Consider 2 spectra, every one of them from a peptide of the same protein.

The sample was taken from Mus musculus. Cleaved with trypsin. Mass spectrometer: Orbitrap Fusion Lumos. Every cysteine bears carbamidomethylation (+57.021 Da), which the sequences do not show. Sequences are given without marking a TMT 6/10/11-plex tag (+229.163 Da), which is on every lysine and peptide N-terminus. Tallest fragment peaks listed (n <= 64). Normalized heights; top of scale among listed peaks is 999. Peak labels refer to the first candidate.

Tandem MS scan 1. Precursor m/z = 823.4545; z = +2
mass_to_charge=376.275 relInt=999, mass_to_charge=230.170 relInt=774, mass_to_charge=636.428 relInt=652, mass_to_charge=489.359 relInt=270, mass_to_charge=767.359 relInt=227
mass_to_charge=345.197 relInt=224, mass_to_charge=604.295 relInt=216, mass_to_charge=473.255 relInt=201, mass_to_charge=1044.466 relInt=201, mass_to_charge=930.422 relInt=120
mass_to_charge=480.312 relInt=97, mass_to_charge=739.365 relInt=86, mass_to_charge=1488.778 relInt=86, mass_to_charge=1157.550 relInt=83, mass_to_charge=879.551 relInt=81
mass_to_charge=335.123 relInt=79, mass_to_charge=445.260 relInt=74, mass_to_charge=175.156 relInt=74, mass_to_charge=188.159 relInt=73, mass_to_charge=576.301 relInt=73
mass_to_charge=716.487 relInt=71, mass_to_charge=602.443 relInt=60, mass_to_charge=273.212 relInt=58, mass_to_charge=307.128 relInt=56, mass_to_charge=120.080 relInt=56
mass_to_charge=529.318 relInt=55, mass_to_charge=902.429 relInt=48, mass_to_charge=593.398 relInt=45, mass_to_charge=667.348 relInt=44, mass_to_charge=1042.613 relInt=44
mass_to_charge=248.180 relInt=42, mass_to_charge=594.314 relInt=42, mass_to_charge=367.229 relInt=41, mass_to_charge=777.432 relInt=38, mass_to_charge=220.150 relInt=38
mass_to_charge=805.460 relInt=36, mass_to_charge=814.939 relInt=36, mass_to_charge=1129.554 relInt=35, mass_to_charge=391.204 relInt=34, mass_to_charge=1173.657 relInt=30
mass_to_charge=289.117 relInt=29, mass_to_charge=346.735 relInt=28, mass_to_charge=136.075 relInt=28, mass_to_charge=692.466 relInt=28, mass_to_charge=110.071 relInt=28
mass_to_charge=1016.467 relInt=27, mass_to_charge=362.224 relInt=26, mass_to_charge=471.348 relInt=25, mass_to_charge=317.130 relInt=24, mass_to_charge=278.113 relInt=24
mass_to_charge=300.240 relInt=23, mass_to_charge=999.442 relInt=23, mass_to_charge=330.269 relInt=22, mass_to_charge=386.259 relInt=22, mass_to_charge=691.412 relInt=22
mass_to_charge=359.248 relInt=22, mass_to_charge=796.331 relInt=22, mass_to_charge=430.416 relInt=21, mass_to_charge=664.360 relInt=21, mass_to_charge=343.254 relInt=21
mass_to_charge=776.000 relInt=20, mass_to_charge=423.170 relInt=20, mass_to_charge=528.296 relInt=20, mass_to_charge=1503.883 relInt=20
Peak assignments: y1 = 376.275 | tag ion = 230.170 | y2 = 489.359 | b4 = 767.359 | b1 = 345.197 | b3 = 604.295 | b2 = 473.255 | b6 = 1044.466 | b5 = 930.422 | a4 = 739.365 | b7 = 1157.550 | y5 = 879.551 | a2 = 445.260 | a3 = 576.301 | y4 = 716.487 | y3 = 602.443 | a5 = 902.429 | y6 = 1042.613 | precursor-17^2 = 814.939 | a7 = 1129.554 | y7 = 1173.657 | imm. Y = 136.075 | a6 = 1016.467 | y2-18 = 471.348 | internal-YN = 278.113 | y1-17 = 359.248 | internal-QMY = 423.170
Possible peptides:
* DQMYYNLLK, probability 99%

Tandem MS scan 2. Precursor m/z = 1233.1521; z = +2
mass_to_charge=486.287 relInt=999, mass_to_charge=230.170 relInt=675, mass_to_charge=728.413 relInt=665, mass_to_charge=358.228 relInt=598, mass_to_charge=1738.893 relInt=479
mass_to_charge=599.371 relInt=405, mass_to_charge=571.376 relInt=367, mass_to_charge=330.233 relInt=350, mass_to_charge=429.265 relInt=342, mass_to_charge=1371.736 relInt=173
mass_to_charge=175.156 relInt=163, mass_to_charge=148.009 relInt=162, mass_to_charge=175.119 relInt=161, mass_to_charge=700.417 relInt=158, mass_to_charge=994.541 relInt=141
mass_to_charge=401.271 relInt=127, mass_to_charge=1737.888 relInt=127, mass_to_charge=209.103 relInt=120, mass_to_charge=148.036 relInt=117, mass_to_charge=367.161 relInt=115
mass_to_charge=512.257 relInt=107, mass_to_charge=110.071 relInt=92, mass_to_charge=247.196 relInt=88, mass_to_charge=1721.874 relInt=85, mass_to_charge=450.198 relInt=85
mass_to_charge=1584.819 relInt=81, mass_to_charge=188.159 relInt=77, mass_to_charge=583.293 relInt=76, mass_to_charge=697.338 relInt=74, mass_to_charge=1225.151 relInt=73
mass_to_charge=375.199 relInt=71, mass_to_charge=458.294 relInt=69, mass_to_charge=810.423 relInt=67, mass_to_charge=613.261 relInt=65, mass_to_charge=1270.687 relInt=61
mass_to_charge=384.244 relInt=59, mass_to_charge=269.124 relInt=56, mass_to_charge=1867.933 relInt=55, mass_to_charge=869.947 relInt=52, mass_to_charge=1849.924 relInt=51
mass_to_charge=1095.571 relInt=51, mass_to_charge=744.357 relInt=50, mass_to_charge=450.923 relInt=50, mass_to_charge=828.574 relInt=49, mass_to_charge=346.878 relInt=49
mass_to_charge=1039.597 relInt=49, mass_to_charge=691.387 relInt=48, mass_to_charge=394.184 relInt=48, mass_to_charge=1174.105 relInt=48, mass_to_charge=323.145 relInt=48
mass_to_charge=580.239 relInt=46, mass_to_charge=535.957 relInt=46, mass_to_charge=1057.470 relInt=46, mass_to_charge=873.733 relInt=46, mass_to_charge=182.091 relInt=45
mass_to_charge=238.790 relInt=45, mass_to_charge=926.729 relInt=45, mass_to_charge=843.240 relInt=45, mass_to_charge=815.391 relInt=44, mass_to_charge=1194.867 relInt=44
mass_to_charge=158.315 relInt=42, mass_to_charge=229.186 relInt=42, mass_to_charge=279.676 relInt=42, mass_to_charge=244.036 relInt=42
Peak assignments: b3 = 486.287 | tag ion = 230.170 | b5 = 728.413 | b1 = 358.228 | b4 = 599.371 | a4 = 571.376 | a1 = 330.233 | b2 = 429.265 | y12 = 1371.736 | y1 = 175.119 | a5 = 700.417 | y9 = 994.541 | a2 = 401.271 | y16 = 1737.888 | internal-AH = 209.103 | internal-PGPD = 367.161 | y4 = 512.257 | imm. H = 110.071 | y5 = 583.293 | y6 = 697.338 | y3 = 375.199 | a3 = 458.294 | y7 = 810.423 | y11 = 1270.687 | internal-NAHA = 394.184 | internal-NAH = 323.145
Possible peptides:
* QAGIEPGPDTYLALLNAHAER, probability 99%

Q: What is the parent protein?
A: Leucine-rich PPR motif-containing protein, mitochondrial (Lrpprc, Q6PB66).

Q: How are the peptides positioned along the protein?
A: QAGIEPGPDTYLALLNAHAER (259-279), DQMYYNLLK (954-962).

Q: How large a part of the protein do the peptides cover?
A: The sequence coverage is 30 of 1392 residues, equal to 2%.